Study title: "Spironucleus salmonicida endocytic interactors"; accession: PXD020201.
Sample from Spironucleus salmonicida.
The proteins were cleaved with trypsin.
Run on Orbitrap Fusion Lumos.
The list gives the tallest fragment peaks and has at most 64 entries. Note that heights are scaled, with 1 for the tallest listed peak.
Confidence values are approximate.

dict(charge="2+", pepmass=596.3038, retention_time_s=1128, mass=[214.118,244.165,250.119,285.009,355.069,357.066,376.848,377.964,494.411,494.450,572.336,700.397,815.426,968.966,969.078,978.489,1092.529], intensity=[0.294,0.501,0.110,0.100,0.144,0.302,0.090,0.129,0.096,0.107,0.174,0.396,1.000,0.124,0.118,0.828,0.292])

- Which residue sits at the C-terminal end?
  Lysine, i.e. K.

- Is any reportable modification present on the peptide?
  Negative.

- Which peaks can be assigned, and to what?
  b2 214.118
y2 244.165
y5 572.336
y6 700.397
y7 815.426
y8 978.489
y9 1092.529

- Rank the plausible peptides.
  VNYDQTNLPK, probability 99%